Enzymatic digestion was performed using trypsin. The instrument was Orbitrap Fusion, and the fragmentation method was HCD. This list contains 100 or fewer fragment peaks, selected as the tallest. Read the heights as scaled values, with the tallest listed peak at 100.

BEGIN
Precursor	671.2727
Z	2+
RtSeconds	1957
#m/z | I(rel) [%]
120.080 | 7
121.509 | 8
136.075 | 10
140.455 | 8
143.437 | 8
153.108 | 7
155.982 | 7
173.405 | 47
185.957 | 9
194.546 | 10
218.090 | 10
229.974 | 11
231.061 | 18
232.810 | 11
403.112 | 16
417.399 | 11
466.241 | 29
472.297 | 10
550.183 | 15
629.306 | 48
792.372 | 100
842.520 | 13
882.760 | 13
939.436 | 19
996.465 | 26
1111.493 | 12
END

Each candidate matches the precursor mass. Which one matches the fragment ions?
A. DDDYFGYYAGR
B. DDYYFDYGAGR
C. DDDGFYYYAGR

C
Matched ions (b and y): 5 for A, 2 for B and 9 for C.

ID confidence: very high, 99%
Marked peaks: immonium F at 120.08, immonium Y at 136.08, b(2) at 231.06, b(4) at 403.11, y(4) at 466.24, b(5) at 550.18, y(5) at 629.31, y(6) at 792.37, y(7) at 939.44, y(8) at 996.47, y(9) at 1111.49